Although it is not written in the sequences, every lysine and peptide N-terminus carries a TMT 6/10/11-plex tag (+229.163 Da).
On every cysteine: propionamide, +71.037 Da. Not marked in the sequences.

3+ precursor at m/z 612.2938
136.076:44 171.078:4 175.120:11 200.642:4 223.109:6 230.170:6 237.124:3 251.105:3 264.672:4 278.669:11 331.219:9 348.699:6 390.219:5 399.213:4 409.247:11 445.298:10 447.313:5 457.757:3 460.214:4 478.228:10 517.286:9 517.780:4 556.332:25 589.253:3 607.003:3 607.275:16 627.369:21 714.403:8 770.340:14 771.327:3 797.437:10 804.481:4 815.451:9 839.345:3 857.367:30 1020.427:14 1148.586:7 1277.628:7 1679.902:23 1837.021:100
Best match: TPQASTYSYETSDR
Assignment confidence: near certain
Also possible: none
Modified residues: only the fixed ones
Calculated mass: 1833.8584 Da
Explained intensity: 50%
Protein: Microtubule-associated protein 1B (Map1b, P14873)
Location: 2047-2060
Identified fragments: imm Y (136.076), y(1) (175.120), YS-CO internal (223.109), intact tag (230.170), YS internal (251.105), b(1) (331.219), y(4)-H2O (460.214), y(4) (478.228), b(3) (556.332), y(5) (607.275), b(4) (627.369), b(5) (714.403), y(6) (770.340), b(6)-H2O (797.437), b(6) (815.451), y(7) (857.367), y(8) (1020.427)

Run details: The sample was taken from Mus musculus. The study asks how loss of fatty acid 2-hydroxylase (FA2H), the cause of spastic paraplegia 35, changes the protein make-up of central nervous system myelin. Brain myelin from wild-type and FA2H knockout mice aged 6, 13 and 17 months was compared by TMT-labelled quantitative proteomics. Conditions of this sample: material: brain myelin; mixed conditions: wild type and FA2H knockout at 6, 13 and 17 months. Proteolysis: trypsin. The instrument was LTQ Orbitrap Velos. Charge deconvolution was applied to those fragments whose charge was readable.